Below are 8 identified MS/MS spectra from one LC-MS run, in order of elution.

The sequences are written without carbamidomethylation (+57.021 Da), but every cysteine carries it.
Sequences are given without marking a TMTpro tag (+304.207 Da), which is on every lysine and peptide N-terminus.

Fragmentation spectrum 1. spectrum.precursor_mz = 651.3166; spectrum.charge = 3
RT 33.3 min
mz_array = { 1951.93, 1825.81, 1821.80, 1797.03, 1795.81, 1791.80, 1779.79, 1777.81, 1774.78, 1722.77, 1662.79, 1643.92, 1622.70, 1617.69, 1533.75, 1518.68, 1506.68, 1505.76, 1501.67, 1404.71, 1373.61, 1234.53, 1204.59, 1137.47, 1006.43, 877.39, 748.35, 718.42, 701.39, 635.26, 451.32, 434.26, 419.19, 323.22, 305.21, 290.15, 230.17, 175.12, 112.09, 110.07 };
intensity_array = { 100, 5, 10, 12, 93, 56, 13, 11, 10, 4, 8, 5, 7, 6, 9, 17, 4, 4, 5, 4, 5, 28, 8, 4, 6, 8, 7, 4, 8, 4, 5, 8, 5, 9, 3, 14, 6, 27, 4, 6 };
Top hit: EQRPMEELSEEDR
Confidence: very strong, 99%
Precursor mass error: +0.1 ppm; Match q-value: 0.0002
Peak assignments: 112.09 = R-NH3 immonium, 175.12 = y1, 290.15 = y2, 305.21 = tag ion, 419.19 = y3, 434.26 = b1, 635.26 = y5, 701.39 = b3-NH3, 718.42 = b3, 748.35 = y6, 877.39 = y7, 1006.43 = y8, 1137.47 = y9, 1204.59 = b7, 1234.53 = y10, 1373.61 = y11-NH3, 1404.71 = b9, 1501.67 = y12-NH3, 1505.76 = a10, 1518.68 = y12, 1533.75 = b10, 1662.79 = b11, 1777.81 = b12, 1951.93 = parent

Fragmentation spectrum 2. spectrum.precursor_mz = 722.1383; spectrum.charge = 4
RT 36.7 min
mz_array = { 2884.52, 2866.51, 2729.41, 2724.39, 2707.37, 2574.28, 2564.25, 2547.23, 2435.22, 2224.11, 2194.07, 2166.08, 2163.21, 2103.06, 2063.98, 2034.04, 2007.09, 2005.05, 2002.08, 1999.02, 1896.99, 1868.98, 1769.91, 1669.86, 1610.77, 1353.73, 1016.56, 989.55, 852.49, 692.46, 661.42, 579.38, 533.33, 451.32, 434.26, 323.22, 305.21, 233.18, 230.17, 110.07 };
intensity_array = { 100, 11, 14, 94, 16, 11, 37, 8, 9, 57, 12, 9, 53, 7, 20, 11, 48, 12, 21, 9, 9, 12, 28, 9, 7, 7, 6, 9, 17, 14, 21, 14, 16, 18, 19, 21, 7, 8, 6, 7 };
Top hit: EVKPEEVTCSEHCLQK
Confidence: strong, 90%
Precursor mass error: -0.1 ppm; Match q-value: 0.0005
Peak assignments: 110.07 = H immonium, 305.21 = tag ion, 434.26 = b1, 451.32 = y1, 533.33 = b2, 579.38 = y2, 692.46 = y3, 852.49 = y4, 989.55 = y5, 1868.98 = a11, 1896.99 = b11, 2034.04 = b12, 2166.08 = a13, 2194.07 = b13, 2435.22 = b15

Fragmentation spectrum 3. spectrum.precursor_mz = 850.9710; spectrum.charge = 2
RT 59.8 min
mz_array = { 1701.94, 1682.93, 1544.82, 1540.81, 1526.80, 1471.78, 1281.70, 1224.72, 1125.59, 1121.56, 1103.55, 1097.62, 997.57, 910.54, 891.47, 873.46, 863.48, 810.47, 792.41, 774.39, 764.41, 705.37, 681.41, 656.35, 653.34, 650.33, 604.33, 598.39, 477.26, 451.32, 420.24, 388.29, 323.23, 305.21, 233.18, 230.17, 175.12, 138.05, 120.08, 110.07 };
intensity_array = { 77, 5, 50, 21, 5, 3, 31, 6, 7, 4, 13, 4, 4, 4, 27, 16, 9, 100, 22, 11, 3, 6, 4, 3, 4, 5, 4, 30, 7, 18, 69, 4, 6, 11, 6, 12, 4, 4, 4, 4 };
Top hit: DPSTSVPDFK
Confidence: very strong, 99%
Precursor mass error: -0.2 ppm; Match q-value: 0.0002
Peak assignments: 120.08 = F immonium, 305.21 = tag ion, 420.24 = b1, 451.32 = y1, 598.39 = y2, 604.33 = b3, 705.37 = b4, 764.41 = a5, 774.39 = b5-H2O, 792.41 = b5, 810.47 = y4, 863.48 = a6, 873.46 = b6-H2O, 891.47 = b6, 1097.62 = y7, 1103.55 = b8, 1281.70 = y9

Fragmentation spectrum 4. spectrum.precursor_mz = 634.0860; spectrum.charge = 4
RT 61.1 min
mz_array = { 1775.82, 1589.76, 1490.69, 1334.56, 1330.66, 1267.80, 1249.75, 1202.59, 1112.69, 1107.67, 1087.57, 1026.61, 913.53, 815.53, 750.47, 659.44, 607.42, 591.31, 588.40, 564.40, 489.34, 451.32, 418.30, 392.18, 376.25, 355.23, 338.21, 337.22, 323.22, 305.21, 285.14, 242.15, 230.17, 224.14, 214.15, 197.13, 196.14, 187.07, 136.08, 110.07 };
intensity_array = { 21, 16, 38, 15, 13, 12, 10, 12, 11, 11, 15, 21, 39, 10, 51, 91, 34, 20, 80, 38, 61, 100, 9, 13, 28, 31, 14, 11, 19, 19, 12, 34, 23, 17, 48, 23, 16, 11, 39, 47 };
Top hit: ALVAVGEVCQDYDSDKR
Confidence: very strong, 99%
Precursor mass error: +0.4 ppm; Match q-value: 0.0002
Peak assignments: 136.08 = Y immonium, 187.07 = internal GE, 305.21 = tag ion, 376.25 = b1, 489.34 = b2, 588.40 = b3, 607.42 = y2, 659.44 = b4, 815.53 = b6, 1087.57 = y6, 1202.59 = y7, 1330.66 = y8, 1490.69 = y9, 1589.76 = y10, 1775.82 = y12

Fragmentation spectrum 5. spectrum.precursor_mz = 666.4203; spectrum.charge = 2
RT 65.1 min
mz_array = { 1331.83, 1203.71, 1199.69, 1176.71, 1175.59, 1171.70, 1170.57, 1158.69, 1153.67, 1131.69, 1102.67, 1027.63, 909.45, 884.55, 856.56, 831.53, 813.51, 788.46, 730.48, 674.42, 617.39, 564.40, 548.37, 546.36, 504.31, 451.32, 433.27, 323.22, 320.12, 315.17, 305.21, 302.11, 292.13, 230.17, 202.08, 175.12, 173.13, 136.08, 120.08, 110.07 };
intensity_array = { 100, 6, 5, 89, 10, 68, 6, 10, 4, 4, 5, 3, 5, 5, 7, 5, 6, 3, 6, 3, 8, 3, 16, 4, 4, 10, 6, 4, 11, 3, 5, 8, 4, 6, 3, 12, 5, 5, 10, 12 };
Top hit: GAALITAVGVR
Confidence: strong, 90%
Precursor mass error: +0.2 ppm; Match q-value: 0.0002
Peak assignments: 175.12 = y1, 305.21 = tag ion, 433.27 = b2, 504.31 = b3, 617.39 = b4, 730.48 = b5, 813.51 = b6-H2O, 831.53 = b6, 884.55 = b7-H2O, 1331.83 = parent

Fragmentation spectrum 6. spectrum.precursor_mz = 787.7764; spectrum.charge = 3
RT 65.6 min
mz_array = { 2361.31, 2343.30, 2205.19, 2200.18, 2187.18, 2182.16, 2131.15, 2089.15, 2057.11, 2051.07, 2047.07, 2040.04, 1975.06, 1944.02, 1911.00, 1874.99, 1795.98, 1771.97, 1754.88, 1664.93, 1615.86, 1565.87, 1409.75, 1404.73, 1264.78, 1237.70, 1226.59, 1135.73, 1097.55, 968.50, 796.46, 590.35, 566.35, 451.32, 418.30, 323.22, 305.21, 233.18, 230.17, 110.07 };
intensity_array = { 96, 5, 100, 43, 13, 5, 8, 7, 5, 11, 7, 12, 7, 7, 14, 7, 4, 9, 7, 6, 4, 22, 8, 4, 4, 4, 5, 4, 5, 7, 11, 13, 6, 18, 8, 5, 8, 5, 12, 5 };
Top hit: LGDLKEEGDVMDK
Confidence: very strong, 99%
Precursor mass error: -0.2 ppm; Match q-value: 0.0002
Peak assignments: 305.21 = tag ion, 418.30 = b1, 451.32 = y1, 566.35 = y2, 590.35 = b3, 796.46 = y4, 968.50 = y6, 1097.55 = y7, 1135.73 = b5, 1226.59 = y8, 1264.78 = b6, 1565.87 = b9, 1664.93 = b10, 1771.97 = y10, 1795.98 = b11, 1911.00 = b12, 1944.02 = y12, 2361.31 = parent

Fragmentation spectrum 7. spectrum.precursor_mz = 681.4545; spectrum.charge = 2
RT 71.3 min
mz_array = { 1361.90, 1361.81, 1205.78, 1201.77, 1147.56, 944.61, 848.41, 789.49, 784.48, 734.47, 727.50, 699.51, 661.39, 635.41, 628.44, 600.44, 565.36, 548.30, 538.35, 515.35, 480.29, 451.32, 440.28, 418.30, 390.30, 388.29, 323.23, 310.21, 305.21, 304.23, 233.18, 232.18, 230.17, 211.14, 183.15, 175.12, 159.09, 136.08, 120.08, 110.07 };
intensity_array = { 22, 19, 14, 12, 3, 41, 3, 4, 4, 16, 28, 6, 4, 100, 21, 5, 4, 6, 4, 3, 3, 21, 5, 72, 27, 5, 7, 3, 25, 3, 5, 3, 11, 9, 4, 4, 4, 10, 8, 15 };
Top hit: LPLVPSK
Confidence: very strong, 99%
Precursor mass error: +0.4 ppm; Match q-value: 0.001
Peak assignments: 183.15 = internal PL-CO, 211.14 = internal PL, 305.21 = tag ion, 310.21 = internal PLV, 390.30 = a1, 418.30 = b1, 451.32 = y1, 515.35 = b2, 538.35 = y2, 600.44 = a3, 628.44 = b3, 635.41 = y3, 699.51 = a4, 727.50 = b4, 734.47 = y4, 944.61 = y6, 1361.90 = parent

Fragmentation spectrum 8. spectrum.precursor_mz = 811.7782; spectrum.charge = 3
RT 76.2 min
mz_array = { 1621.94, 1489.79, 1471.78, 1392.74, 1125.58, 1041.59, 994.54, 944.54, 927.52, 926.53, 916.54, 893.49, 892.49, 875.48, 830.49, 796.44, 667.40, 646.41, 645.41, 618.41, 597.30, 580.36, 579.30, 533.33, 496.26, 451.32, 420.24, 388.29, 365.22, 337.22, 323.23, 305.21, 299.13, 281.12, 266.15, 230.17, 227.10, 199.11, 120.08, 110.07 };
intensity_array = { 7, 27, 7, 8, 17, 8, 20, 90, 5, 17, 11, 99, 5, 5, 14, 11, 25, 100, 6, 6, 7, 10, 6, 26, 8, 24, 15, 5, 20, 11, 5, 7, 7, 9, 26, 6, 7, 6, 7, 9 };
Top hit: DILPSNPPAVMTPESEK
Confidence: very strong, 99%
Precursor mass error: +0.4 ppm; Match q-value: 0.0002
Peak assignments: 199.11 = internal TP, 227.10 = internal PE, 266.15 = internal PPA, 281.12 = internal PSN-H2O, 299.13 = internal PSN, 305.21 = tag ion, 365.22 = internal PPAV, 420.24 = b1, 451.32 = y1, 496.26 = internal PPAVM, 533.33 = b2, 580.36 = y2, 597.30 = internal PPAVMT, 618.41 = a3, 646.41 = b3, 667.40 = y3, 796.44 = y4, 830.49 = b5, 875.48 = y5-H2O, 893.49 = y5, 916.54 = a6, 926.53 = b6-H2O, 927.52 = b6-NH3, 944.54 = b6, 994.54 = y6, 1041.59 = b7, 1125.58 = y7, 1392.74 = y10, 1471.78 = y11-H2O, 1489.79 = y11

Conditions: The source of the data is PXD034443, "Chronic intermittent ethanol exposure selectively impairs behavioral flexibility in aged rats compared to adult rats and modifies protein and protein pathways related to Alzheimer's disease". The sample was prepared from Rattus norvegicus. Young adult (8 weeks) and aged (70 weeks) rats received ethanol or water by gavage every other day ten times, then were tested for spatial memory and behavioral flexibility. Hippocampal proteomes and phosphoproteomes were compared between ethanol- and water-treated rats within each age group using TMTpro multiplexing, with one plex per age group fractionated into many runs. The sample: material: hippocampus; time: young adult (8 weeks old at start); tmt mix: ethanol gavage and water gavage rats; fraction: 23. The sample was digested using trypsin. Acquisition was done on Q Exactive HF.